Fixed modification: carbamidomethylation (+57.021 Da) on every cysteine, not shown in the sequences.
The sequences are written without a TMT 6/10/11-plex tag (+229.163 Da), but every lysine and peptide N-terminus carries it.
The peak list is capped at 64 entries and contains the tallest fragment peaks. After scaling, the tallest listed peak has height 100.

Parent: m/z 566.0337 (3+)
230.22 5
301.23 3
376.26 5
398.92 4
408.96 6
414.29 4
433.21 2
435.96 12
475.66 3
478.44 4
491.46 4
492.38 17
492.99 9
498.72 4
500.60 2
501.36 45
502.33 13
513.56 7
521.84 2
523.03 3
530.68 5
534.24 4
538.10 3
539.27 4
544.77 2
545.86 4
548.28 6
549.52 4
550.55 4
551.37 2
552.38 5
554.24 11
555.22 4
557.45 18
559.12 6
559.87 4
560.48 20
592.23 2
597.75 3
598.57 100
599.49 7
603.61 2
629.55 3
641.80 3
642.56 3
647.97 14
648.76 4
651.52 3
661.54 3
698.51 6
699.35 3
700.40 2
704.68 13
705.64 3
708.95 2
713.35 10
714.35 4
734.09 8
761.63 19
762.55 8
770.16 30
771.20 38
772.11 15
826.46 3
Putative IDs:
  ALVKLPDVLNR (99%)
Modifications: only the fixed ones
Formula: C72[13C]8H140N18[15N]2O19
Error: -1.2 ppm
Matched intensity: 48%
Taxon: Rattus norvegicus
Neutral mass: 1695.079 Da
Order not fixed by the main ion series: V3-K4, P6-D7
Fragment annotation:
- y4, 501.36
- y6, 713.35
- y7, 826.46
- b1, 301.23
- b2, 414.29
- b4^2, 435.96
- b5^2, 492.38
- b7^2, 598.57
- b8^2, 647.97
- b9^2, 704.68
- b10^2, 761.63
- precursor-H2O^3, 560.48
- y4 iso1, 502.33
- y6 iso1, 714.35

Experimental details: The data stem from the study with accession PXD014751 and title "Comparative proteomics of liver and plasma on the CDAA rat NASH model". The sample originates from Rattus norvegicus. Conditions of this sample: strain: Han Wistar (RjHan:WI); time: 12 weeks on diet; diet: CDAA and CSAA animals mixed in one TMT plex. Enzymatic digestion was performed using trypsin. The mass spectrometer used was Orbitrap Fusion Lumos, with CID as the fragmentation method. MS2 resolution: low (0.5 m/z tolerance).